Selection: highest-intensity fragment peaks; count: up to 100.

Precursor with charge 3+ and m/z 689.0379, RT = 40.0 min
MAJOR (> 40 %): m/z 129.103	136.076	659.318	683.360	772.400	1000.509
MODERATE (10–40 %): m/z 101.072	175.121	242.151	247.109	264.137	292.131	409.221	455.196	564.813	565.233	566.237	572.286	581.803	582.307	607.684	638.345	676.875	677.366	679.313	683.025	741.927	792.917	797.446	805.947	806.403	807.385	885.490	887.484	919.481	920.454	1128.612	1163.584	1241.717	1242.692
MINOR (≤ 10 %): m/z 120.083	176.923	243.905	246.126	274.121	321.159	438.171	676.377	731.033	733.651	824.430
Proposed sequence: QYYQIQIKDLLSYAYR
Chance of being right: 99%
Modified residues: none; Elemental formula: C97H145N23O27; Theoretical neutral mass: 2064.0680 Da; Matched intensity: 80%; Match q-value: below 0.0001; From protein: Phenylacetate--CoA ligase family protein (C3Y92_07680, A0A4P6HKR7); Measured neutral mass: 2064.092 Da; Order not shown by the fragments: Q1-Y2, I5-Q6, A14-Y15
Fragment annotation: 659.318 -> y5, 136.076 -> imm(Y), 772.400 -> y6, 1000.509 -> y8, 683.360 -> precursor-17(3+), 1128.612 -> y9, 292.131 -> b2, 887.484 -> y14(2+), 885.490 -> y7, 683.025 -> precursor-18(3+), 741.927 -> y12(2+), 572.286 -> y4, 101.072 -> a1, 264.137 -> a2, 676.875 -> y11-17(2+), 566.237 -> b4-17, 175.121 -> y1, 1163.584 -> b9-17, 797.446 -> y13-17(2+), 242.151 -> int QI, 582.307 -> b9-18(2+) 13C, 564.813 -> y9(2+), 679.313 -> b5-17, 581.803 -> b9-18(2+), 919.481 -> b7-18, 409.221 -> y3, 638.345 -> b10-18(2+), 920.454 -> b7-17, 807.385 -> b6-17, 1241.717 -> y10, 805.947 -> y13(2+), 455.196 -> b3, 676.377 -> y11-18(2+), 274.121 -> b2-18, 438.171 -> b3-17, 321.159 -> y2-17

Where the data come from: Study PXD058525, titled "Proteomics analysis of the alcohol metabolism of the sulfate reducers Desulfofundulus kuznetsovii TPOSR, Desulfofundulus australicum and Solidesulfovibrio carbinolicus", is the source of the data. Sample details: material: cells; genotype: wild type; treatment: electron donor: ethanol; dose: 20 mM; medium: sulfate basal medium with cobalt and vitamin B12; time: mid-exponential phase. The peptides result from digestion with trypsin. MS instrument: Orbitrap Exploris 480 | fragmentation: HCD.